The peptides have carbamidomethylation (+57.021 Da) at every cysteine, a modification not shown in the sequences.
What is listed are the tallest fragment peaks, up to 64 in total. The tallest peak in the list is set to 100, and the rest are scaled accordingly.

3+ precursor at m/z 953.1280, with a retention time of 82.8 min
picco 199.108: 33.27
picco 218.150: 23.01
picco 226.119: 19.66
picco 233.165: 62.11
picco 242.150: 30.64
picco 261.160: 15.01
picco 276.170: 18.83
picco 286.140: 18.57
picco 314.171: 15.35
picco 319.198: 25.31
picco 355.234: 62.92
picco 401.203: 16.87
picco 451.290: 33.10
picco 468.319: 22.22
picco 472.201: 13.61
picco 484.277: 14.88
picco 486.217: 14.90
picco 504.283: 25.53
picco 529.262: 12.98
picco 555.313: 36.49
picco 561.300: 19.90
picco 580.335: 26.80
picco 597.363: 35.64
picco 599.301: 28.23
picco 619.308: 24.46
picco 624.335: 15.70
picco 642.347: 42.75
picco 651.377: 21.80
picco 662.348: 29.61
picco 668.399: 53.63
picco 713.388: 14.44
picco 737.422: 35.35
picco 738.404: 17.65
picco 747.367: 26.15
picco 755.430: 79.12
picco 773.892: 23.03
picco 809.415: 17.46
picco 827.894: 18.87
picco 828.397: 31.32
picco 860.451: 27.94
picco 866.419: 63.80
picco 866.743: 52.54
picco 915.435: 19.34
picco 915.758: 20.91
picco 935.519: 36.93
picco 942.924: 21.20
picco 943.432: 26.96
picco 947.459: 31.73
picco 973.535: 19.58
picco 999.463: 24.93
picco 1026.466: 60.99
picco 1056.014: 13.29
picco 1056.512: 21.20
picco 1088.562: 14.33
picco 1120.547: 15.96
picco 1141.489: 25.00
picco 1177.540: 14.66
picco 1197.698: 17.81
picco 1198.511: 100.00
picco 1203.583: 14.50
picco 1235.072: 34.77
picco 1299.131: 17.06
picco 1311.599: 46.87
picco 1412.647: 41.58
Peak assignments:
mz,ion
218.150,y2 +AK
319.198,y3 +T
561.300,y5 +NQ
662.348,y6 +T
809.415,y7 +F
1026.466,y9 +CG
1141.489,y10 +D
1198.511,y11 +G
1311.599,y12 +L
1412.647,y13 +T
827.894,y15^2+ +NK
942.924,y17^2+ +DD
999.463,y18^2+ +L
1056.014,y19^2+ +L
1177.540,y21^2+ +DQ
1235.072,y22^2+ +D
915.435,y24^3+ +FK
261.160,b2 +LF
504.283,b4 +KD
619.308,b5 +D
747.367,b6 +Q
860.451,b7 +L
973.535,b8 +L
1088.562,b9 +D
1203.583,b10 +D
773.892,b13^2+ +NKT
233.165,a2
947.459,precursor-NH3^3+
242.150,int QL
276.170,int FK
286.140,int LGD
355.234,int QLL
472.201,int DDQL
828.397,y15^2+ iso1
943.432,y17^2+ iso1
1056.512,y19^2+ iso1
Possible sequences:
* LFKDDQLLDDNKTLGDCGFTNQTAK 99%
Modified residues: only the fixed ones
Formula: C122H193N33O44S
Mass error: +0.8 ppm
Protein's organism: Nematostella vectensis
Neutral mass: 2856.362 Da

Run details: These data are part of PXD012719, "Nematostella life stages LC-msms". Species: Nematostella vectensis. Enzyme: trypsin. Precursors were fragmented using HCD; instrument: Q Exactive.